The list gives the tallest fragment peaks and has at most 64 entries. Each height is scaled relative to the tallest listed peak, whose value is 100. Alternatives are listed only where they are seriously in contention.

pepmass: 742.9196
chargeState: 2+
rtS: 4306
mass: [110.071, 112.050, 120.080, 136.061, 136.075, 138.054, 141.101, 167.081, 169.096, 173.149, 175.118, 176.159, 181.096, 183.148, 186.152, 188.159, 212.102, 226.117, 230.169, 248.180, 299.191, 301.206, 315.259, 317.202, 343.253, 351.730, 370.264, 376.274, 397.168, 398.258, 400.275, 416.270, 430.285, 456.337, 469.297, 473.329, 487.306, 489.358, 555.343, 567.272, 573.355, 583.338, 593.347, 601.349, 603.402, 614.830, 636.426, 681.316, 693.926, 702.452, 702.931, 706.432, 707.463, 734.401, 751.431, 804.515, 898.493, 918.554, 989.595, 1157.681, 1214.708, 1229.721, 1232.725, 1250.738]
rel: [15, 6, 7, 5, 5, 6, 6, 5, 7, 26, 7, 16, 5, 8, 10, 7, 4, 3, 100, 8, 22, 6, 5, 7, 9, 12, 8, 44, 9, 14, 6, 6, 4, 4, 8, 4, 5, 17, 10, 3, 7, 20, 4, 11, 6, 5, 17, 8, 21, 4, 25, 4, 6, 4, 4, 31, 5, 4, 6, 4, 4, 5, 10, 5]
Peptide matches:
1. (tmt)-S(ph)VANPAFLK(tmt) (prob. 0.99)
Calculated mass: 1483.8206 Da
Mass error: +2.7 ppm
Explained intensity: 48%
Bond coverage: 8 of 8
Taxon: Homo sapiens
Measured neutral mass: 1483.825 Da
Residues the ladder does not order: none
Marked peaks:
376.274: y_1
489.358: y_2
636.426: y_3
707.463: y_4
804.515: y_5
918.554: y_6
989.595: y_7
397.168: b_1
567.272: b_3
681.316: b_4
398.258: b_2-H3PO4
469.297: b_3-H3PO4
583.338: b_4-H3PO4
751.431: b_6-H3PO4
898.493: b_7-H3PO4
693.926: precursor-H3PO4++
734.401: precursor-NH3++
120.080: immonium F
230.169: intact tag

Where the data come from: Material from Homo sapiens was analysed. Digestion: trypsin. Acquisition instrument: Q Exactive.